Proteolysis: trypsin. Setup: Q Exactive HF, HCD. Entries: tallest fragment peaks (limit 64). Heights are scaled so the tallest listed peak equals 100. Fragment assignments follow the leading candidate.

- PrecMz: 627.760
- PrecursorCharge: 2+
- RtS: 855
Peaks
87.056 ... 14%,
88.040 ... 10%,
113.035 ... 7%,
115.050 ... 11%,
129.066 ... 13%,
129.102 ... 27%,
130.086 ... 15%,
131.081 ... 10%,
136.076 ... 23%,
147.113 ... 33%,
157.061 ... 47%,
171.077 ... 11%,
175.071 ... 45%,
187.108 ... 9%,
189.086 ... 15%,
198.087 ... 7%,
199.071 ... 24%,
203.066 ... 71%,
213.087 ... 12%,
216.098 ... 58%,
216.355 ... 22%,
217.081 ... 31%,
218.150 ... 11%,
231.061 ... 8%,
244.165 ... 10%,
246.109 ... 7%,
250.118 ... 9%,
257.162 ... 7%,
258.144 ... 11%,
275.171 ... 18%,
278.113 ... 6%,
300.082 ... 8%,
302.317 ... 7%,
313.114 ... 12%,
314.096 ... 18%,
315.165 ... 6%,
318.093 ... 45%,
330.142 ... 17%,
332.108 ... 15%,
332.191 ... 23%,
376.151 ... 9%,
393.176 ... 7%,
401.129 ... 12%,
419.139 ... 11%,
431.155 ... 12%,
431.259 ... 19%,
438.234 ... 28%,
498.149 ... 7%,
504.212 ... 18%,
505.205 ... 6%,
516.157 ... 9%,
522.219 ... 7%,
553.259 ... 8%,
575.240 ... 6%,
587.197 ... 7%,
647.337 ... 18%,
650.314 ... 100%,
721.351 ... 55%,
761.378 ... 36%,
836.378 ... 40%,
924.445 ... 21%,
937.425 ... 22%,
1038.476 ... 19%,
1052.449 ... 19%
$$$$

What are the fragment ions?
147.113 = y1 +K, 275.171 = y2 +Q, 438.234 = y3 +Y, 553.259 = y4 +D, 650.314 = y5 +P, 721.351 = y6 +A, 836.378 = y7 +D, 937.425 = y8 +T, 1052.449 = y9 +D, 203.066 = b2 +SD, 318.093 = b3 +D, 419.139 = b4 +T, 129.102 = y1-H2O, 130.086 = y1-NH3, 257.162 = y2-H2O, 258.144 = y2-NH3, 575.240 = y10-H2O 2+, 300.082 = b3-H2O, 401.129 = b4-H2O, 516.157 = b5-H2O, 587.197 = b6-H2O, 175.071 = a2, 189.086 = int DT-CO, 199.071 = int DT-H2O, 213.087 = int PD, 217.081 = int DT, 231.061 = int DD, 314.096 = int DDT-H2O, 332.108 = int DDT, 376.151 = int PDY, 504.212 = int PDYQ, 88.040 = imm. D, 136.076 = imm. Y

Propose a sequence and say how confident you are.
SDDTDAPDYQK, firm

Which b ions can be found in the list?
b2, b3 and b4.

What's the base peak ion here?
The ion at m/z 650.314 is y5, corresponding to the last 5 residues (PDYQK), charge 1+.